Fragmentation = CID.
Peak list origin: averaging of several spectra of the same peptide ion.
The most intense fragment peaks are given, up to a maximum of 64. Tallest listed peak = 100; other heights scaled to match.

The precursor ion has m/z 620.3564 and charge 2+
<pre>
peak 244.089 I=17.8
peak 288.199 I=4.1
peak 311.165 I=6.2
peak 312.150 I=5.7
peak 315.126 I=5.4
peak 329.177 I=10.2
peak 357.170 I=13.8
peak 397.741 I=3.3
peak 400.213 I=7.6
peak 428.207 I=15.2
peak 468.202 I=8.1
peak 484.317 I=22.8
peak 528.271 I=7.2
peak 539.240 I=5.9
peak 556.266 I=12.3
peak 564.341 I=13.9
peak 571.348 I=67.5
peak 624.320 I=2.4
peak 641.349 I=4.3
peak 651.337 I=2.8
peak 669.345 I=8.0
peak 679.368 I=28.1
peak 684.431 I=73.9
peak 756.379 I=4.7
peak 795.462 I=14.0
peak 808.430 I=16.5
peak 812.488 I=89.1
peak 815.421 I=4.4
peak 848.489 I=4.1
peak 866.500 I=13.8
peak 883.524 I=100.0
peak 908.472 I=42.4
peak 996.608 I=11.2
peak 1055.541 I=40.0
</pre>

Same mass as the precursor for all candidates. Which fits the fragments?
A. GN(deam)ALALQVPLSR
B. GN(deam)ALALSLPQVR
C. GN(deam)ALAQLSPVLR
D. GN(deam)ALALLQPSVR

Chosen: C (GN(deam)ALAQLSPVLR). The b and y ions that match come to 8 for A, 6 for B, 13 for C and 6 for D.

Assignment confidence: confident, 99%
Peak labels:
b3 244.09
y2 288.20
a4 329.18
b4 357.17
y7-H2O²⁺ 397.74
a5 400.21
b5 428.21
y4 484.32
a6 528.27
b6-NH3 539.24
b6 556.27
y5 571.35
a7 641.35
b7-H2O 651.34
b7 669.35
y6 684.43
b8 756.38
y7-NH3 795.46
y7 812.49
y8-NH3 866.50
y8 883.52
y9 996.61